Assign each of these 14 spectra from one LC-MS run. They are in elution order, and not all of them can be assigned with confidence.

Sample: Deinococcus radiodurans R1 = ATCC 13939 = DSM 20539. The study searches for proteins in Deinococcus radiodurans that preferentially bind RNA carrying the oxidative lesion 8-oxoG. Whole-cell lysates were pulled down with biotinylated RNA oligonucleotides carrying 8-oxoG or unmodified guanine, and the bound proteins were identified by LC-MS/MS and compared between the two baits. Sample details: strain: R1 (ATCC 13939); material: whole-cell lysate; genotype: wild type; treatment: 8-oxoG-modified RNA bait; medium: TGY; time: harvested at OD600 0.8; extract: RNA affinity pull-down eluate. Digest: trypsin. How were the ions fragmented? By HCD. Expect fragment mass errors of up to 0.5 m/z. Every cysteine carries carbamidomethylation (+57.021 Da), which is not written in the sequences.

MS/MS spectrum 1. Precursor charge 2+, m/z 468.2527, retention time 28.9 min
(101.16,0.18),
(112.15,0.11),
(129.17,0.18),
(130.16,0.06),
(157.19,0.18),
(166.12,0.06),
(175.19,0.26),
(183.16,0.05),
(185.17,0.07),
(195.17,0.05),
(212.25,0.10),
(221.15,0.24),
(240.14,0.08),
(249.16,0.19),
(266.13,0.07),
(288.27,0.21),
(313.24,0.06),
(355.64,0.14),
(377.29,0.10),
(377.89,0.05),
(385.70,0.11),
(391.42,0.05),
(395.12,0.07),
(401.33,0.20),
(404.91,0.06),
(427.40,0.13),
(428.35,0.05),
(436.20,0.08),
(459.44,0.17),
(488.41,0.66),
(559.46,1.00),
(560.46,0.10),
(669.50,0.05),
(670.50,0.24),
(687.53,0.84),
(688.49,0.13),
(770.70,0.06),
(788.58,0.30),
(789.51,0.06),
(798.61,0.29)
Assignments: 157.19 = y1-H2O, 175.19 = y1, 221.15 = a2, 249.16 = b2, 288.27 = y2, 377.29 = b3, 401.33 = y3, 459.44 = p-H2O²⁺, 488.41 = y4, 559.46 = y5, 560.46 = y5 13C, 669.50 = y6-H2O, 670.50 = y6-NH3, 687.53 = y6, 688.49 = y6 13C, 788.58 = y7, 789.51 = y7 13C
Matches: {"M[Oxidation]TQASLIR": "99%"}
Measured neutral mass: 934.491 Da

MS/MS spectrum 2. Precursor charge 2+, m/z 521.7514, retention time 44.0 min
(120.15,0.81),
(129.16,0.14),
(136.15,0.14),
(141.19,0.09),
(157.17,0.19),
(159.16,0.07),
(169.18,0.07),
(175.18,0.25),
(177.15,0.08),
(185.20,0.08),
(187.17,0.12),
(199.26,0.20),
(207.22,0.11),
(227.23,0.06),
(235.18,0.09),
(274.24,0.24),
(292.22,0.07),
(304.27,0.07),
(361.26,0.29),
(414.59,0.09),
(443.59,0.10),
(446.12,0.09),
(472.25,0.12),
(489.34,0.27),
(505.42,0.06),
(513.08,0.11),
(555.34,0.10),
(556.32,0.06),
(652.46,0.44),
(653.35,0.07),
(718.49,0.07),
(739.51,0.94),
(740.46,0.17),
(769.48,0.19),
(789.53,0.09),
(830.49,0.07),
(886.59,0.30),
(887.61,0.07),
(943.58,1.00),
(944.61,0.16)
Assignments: 120.15 = imm F, 129.16 = a2, 136.15 = imm Y, 157.17 = b2, 175.18 = y1, 361.26 = y3, 472.25 = y8²⁺ or y4-NH3, 489.34 = y4, 513.08 = p-H2O²⁺, 652.46 = y5, 653.35 = y5 13C, 739.51 = y6, 740.46 = y6 13C, 886.59 = y7, 887.61 = y7 13C, 943.58 = y8, 944.61 = y8 13C
Matches: {"VGFSYQGER": "99%"}
Measured neutral mass: 1041.488 Da

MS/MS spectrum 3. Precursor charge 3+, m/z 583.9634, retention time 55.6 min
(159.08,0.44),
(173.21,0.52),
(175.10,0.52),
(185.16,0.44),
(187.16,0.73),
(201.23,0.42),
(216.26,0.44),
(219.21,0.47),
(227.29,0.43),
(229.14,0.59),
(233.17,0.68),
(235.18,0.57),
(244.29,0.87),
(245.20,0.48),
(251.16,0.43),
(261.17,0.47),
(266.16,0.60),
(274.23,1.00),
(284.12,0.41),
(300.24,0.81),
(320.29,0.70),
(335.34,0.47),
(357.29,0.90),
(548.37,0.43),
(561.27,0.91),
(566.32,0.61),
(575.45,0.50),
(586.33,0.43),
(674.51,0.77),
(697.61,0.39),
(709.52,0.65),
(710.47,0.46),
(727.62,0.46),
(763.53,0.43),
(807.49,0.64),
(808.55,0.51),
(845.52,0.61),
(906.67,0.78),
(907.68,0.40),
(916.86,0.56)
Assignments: 175.10 = y1, 201.23 = a2, 229.14 = b2, 274.23 = y2, 357.29 = b3, 561.27 = y5, 674.51 = y6 or b12²⁺, 697.61 = y12²⁺
Matches: {"LDQPDHQLELTGEVR": "95%"}
Measured neutral mass: 1748.868 Da

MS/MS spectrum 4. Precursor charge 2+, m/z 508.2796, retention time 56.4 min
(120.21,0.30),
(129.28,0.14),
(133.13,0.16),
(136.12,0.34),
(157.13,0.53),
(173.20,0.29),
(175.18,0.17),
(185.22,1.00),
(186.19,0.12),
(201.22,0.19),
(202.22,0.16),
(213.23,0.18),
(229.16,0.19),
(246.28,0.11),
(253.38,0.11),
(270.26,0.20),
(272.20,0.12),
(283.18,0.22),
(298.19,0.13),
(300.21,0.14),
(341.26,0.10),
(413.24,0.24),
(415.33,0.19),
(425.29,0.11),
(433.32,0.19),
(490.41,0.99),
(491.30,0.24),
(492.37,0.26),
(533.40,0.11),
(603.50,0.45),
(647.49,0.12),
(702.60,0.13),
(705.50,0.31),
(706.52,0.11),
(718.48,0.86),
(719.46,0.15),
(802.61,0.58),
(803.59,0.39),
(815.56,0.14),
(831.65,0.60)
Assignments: 157.13 = a2 or y1-H2O, 175.18 = y1, 185.22 = b2, 270.26 = a3, 298.19 = b3, 413.24 = b4, 415.33 = y5-H2O, 433.32 = y5, 490.41 = y6, 491.30 = y6 13C, 603.50 = y7, 718.48 = y8, 719.46 = y8 13C, 831.65 = y9
Matches: {"ALIDLGGGGSR": "99%"}
Measured neutral mass: 1014.545 Da

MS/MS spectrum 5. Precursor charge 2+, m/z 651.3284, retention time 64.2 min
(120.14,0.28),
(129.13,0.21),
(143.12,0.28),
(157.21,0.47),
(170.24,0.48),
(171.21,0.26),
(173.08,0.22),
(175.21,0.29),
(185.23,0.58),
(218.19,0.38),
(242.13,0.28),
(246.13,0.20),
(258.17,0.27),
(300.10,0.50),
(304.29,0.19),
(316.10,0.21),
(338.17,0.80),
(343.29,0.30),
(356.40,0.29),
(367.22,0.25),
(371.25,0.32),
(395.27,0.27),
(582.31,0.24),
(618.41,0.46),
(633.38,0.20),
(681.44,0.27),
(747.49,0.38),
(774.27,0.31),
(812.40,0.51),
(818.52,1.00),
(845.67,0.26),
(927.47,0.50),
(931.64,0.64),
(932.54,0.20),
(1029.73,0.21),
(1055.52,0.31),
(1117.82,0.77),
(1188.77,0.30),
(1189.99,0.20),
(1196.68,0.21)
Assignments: 157.21 = a2, 175.21 = y1, 185.23 = b2, 242.13 = b3, 304.29 = y2, 343.29 = a4, 371.25 = b4, 618.41 = y4, 747.49 = y5, 818.52 = y6, 931.64 = y7, 932.54 = y7 13C, 1117.82 = y9, 1188.77 = y10
Matches: {"LAGELAEWQER": "99%"}
Measured neutral mass: 1300.642 Da

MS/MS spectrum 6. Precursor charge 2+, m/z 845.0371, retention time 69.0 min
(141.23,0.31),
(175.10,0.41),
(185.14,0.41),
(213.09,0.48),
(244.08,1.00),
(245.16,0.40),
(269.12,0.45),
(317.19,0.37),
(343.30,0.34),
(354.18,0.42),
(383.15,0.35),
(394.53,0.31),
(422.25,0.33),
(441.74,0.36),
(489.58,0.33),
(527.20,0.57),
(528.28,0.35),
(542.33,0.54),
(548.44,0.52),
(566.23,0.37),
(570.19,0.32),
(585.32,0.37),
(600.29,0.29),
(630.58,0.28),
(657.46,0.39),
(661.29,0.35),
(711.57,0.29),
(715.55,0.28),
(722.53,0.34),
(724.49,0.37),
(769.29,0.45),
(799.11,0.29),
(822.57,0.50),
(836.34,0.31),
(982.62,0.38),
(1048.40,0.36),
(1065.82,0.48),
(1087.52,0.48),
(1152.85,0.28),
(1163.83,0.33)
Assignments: 185.14 = a2, 213.09 = b2, 244.08 = y2, 343.30 = y3, 711.57 = a7, 822.57 = y8, 836.34 = p-H2O²⁺, 1163.83 = y11
Matches: {"LVVLTVNKPAPLTVPK": "90%"}
Measured neutral mass: 1688.060 Da

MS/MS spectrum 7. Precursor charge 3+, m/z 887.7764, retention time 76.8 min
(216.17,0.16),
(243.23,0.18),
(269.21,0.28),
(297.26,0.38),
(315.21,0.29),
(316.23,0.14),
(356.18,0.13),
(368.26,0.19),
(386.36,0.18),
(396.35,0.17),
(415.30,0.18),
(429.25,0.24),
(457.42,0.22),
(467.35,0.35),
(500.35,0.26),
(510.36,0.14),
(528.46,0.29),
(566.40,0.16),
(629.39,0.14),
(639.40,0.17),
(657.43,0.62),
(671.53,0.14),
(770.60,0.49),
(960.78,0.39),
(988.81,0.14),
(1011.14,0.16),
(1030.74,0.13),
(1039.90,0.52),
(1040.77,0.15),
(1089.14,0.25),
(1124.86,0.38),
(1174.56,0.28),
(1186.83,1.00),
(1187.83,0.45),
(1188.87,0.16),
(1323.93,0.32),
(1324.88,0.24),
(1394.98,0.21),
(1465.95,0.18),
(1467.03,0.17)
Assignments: 216.17 = b3, 297.26 = b4-H2O, 315.21 = b4, 386.36 = a5, 396.35 = b5-H2O, 457.42 = a6, 467.35 = b6-H2O, 566.40 = b7-H2O, 960.78 = y17²⁺, 988.81 = y8, 1011.14 = y18²⁺, 1030.74 = y19-H2O²⁺, 1039.90 = y19²⁺, 1089.14 = y20²⁺, 1124.86 = y21²⁺, 1174.56 = y22²⁺, 1186.83 = y10, 1323.93 = y11, 1324.88 = y11 13C, 1394.98 = y12, 1465.95 = y13, 1467.03 = y13 13C
Matches: {"GGTVVAVGTPEEVAAHPTSYTGEYLR": "99%"}
Measured neutral mass: 2660.307 Da

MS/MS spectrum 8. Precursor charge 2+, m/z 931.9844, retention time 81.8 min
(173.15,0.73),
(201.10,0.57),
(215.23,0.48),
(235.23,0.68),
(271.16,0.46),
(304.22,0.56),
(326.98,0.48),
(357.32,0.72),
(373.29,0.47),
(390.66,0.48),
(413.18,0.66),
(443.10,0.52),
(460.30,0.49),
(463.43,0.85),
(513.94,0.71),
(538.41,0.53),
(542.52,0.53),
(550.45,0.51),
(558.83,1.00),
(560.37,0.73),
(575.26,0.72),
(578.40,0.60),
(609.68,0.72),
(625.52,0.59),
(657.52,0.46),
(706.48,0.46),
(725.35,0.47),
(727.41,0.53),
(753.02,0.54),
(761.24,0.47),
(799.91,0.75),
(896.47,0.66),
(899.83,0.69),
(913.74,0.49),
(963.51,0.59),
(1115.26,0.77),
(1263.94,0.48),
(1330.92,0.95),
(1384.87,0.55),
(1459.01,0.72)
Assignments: 235.23 = b2, 304.22 = y2, 913.74 = y8, 1330.92 = y13, 1459.01 = y15
Matches: {"AYVAGASEGGSIAQLALER": "90%"}
Measured neutral mass: 1861.954 Da

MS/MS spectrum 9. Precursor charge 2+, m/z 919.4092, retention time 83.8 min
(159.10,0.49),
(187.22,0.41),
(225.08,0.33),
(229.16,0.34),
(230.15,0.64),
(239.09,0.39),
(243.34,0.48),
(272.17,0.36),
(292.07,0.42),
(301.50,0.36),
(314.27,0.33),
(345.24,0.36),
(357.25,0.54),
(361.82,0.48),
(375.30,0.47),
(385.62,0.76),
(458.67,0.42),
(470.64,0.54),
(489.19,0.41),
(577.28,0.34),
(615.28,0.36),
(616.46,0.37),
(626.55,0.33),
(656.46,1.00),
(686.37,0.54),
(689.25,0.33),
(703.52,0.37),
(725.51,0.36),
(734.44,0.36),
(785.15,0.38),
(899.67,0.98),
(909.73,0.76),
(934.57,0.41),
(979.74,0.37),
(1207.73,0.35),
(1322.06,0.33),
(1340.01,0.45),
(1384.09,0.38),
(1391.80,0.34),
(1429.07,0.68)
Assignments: 187.22 = b2, 345.24 = a3, 615.28 = y5, 785.15 = b9, 1207.73 = y10
Matches: {"DAWGSGGPGYQFPDEVR": "90%"}
Measured neutral mass: 1836.804 Da

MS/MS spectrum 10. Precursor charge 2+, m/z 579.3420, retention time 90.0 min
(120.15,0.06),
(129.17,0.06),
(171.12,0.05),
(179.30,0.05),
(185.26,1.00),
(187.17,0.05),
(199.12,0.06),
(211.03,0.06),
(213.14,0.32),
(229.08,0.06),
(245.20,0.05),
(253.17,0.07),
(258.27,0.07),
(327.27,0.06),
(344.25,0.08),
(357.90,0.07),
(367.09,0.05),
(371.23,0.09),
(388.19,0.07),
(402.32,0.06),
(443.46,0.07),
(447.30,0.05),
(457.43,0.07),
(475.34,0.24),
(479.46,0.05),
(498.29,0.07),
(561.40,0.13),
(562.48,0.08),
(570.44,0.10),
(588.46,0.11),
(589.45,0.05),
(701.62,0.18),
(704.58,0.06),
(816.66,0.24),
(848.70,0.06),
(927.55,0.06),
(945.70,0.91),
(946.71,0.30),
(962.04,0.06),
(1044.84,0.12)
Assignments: 129.17 = y1-H2O, 185.26 = a2, 213.14 = b2, 371.23 = y4-NH3, 475.34 = y5, 588.46 = y6, 589.45 = y6 13C, 701.62 = y7, 816.66 = y8, 927.55 = y9-H2O, 945.70 = y9, 946.71 = y9 13C, 1044.84 = y10
Matches: {"LVEDLLSGLAK": "99%"}
Measured neutral mass: 1156.669 Da

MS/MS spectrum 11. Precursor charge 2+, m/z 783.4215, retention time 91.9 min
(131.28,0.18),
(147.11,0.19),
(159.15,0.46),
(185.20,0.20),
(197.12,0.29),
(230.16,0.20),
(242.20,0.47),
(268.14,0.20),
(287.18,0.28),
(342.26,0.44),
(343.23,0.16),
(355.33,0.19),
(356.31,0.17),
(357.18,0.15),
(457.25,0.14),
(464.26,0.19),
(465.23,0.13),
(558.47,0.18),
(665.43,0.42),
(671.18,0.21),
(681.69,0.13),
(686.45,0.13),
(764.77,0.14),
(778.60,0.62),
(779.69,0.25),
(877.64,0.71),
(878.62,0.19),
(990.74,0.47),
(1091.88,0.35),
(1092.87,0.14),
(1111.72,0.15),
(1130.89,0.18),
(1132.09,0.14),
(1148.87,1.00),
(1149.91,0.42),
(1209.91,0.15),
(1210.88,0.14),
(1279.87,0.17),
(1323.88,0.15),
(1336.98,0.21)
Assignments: 131.28 = a2, 147.11 = y1, 159.15 = b2, 230.16 = b3, 287.18 = b4, 457.25 = b6-H2O, 558.47 = b7-H2O, 665.43 = y5, 778.60 = y6, 779.69 = y6 13C, 877.64 = y7, 878.62 = y7 13C, 990.74 = y8, 1091.88 = y9, 1092.87 = y9 13C, 1130.89 = y10-H2O, 1148.87 = y10, 1149.91 = y10 13C, 1279.87 = y11, 1336.98 = y12
Matches: {"SAAGMGTLVLNQLYK": "99%"}
Measured neutral mass: 1564.828 Da

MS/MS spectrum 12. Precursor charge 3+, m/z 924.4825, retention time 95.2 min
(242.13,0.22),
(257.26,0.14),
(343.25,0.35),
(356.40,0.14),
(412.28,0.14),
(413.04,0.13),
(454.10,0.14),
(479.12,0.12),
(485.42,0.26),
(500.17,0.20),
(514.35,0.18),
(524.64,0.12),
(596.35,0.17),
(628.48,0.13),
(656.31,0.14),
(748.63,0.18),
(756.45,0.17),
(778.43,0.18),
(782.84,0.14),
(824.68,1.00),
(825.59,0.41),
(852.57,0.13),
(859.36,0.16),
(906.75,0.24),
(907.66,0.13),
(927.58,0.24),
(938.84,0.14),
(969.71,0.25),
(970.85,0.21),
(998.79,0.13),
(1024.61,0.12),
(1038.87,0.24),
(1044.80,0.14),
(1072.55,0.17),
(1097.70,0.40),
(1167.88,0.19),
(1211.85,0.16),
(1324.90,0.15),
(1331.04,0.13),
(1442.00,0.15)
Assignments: 356.40 = a3, 500.17 = b9²⁺, 756.45 = b6, 824.68 = y7, 825.59 = y7 13C, 927.58 = b8, 1038.87 = y9, 1072.55 = b20²⁺ or y20²⁺, 1097.70 = b10, 1167.88 = y10, 1331.04 = y11
Matches: {"NRLDEQGNAVGTGEYETLPVQLVLR": "90%"}
Measured neutral mass: 2770.426 Da

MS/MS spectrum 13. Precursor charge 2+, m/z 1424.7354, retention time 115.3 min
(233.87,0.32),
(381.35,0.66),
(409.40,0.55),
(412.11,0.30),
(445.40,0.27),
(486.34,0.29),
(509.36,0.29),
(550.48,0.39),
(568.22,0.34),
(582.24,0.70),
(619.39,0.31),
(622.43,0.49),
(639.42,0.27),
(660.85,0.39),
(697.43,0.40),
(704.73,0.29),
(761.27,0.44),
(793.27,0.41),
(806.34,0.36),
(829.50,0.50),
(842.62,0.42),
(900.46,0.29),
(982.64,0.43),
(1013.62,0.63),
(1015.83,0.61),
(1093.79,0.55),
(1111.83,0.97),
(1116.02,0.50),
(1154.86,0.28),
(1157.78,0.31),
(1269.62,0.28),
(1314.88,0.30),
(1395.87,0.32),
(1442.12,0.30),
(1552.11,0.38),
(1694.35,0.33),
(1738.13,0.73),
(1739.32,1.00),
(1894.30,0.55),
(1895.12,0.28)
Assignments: 381.35 = y3, 697.43 = b6-NH3, 829.50 = y7, 842.62 = b7, 1093.79 = b10-H2O, 1111.83 = b10, 1738.13 = y16, 1894.30 = y18, 1895.12 = y18 13C
Matches: {"LTEQLEQLGVPTVAVNPETYADVFSK": "60%", "something unlisted": "40%"}
Measured neutral mass: 2847.456 Da

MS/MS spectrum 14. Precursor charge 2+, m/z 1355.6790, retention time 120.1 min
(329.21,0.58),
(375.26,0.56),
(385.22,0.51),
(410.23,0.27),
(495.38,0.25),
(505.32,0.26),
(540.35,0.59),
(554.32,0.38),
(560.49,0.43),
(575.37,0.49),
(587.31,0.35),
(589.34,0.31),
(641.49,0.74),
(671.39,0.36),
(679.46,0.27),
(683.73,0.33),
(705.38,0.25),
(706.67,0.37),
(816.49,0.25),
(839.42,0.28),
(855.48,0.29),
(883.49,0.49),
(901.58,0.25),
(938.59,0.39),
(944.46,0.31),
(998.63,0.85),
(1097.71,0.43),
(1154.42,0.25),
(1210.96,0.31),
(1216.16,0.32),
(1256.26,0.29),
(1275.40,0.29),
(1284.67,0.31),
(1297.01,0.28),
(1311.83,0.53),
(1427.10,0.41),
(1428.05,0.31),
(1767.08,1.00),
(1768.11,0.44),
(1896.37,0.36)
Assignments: 375.26 = b3, 540.35 = y4, 575.37 = b5, 641.49 = y5, 671.39 = b6-NH3, 816.49 = b8, 855.48 = y15²⁺, 883.49 = y7, 944.46 = b9, 998.63 = y8, 1097.71 = y9, 1210.96 = y10, 1284.67 = b13, 1311.83 = y11, 1767.08 = y16, 1768.11 = y16 13C
Matches: {"M[Oxidation]VQEALGAQGGLIDTLVDLETTYEK": "99%"}
Measured neutral mass: 2709.343 Da